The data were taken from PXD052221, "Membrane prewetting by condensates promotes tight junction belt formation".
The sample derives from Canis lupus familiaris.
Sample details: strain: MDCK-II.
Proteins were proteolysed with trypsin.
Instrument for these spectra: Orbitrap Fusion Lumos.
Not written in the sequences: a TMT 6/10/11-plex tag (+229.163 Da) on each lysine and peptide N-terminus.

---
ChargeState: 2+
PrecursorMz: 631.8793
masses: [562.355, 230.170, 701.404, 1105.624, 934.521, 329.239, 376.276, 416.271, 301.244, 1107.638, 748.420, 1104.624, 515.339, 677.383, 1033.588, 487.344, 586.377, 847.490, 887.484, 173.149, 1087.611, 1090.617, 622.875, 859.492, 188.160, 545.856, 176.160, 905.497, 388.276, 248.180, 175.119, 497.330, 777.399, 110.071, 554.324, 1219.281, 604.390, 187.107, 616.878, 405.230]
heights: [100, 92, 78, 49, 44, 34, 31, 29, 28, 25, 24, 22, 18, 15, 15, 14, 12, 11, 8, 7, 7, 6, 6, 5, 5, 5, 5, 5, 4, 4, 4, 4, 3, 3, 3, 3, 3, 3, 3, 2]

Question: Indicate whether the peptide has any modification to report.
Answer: Nope.

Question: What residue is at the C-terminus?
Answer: K, that is, lysine.

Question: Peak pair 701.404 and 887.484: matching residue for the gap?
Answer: With a residue mass of 186.079, tryptophan (W) matches the gap of 186.080.

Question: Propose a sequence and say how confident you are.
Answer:
  VSVADWK - 99%

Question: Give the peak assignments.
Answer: 187.107 -> internal SV | 230.170 -> whole tag | 301.244 -> a1 | 329.239 -> b1 | 376.276 -> y1 | 388.276 -> a2 | 416.271 -> b2 | 487.344 -> a3 | 497.330 -> b3-H2O | 515.339 -> b3 | 562.355 -> y2 | 586.377 -> b4 | 622.875 -> prec-H2O^2 | 677.383 -> y3 | 701.404 -> b5 | 748.420 -> y4 | 847.490 -> y5 | 859.492 -> a6 | 887.484 -> b6 | 934.521 -> y6

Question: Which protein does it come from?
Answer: Eukaryotic translation initiation factor 2-alpha kinase 3 (EIF2AK3, A0A8C0SMV4), residues 310 to 316 (shared; other genes: 3).

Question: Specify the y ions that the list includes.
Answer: y1, y2, y3, y4, y5 and y6.